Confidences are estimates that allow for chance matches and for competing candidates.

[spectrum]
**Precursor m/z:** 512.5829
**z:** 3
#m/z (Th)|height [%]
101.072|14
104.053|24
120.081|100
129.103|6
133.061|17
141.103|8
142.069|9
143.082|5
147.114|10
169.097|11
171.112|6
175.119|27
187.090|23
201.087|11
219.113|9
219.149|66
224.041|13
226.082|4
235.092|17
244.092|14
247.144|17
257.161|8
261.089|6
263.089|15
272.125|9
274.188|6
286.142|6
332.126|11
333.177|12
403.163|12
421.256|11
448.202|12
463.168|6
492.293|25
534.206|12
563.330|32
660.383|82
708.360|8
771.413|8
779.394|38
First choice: MMEAAVDQPAAFVR
Certainty: 99%
Not ruled out: none close
PTMs: none; Bonds covered: 9 of 13; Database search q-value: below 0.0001; Protein: Surfactin synthase subunit 2 (srfAB, Q04747); Location: 424-437; Protein's organism: Bacillus subtilis; Residues the ladder does not order: E3-A4, V6-Q8
Assigned peaks: 101.072: imm(Q), 104.053: imm(M), 120.081: imm(F), 141.103: internal PA-CO, 143.082: internal AA, 169.097: internal PA, 171.112: internal AV, 175.119: y1, 201.087: internal EA, 219.113: internal AF, 219.149: internal FV-CO, 235.092: a2, 244.092: internal DQ, 247.144: internal FV, 257.161: y2-NH3, 261.089: internal ME, 263.089: b2, 272.125: internal EAA, 274.188: y2, 286.142: internal AVD, 332.126: internal MEA, 403.163: internal MEAA, 421.256: y3, 463.168: b4, 492.293: y4, 534.206: b5, 563.330: y5, 660.383: y6, 771.413: y7-NH3

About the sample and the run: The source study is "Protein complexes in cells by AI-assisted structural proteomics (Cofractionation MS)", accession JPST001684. Origin (species): Bacillus subtilis subsp. subtilis str. 168. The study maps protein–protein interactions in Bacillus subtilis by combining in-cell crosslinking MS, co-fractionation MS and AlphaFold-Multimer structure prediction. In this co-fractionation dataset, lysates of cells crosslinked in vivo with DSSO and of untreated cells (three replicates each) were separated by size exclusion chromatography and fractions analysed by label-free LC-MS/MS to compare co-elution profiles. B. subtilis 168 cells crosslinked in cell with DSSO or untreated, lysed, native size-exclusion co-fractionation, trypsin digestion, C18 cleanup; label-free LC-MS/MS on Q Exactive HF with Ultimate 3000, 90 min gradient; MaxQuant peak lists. Sample details: strain: 168. Enzyme used for proteolysis: trypsin.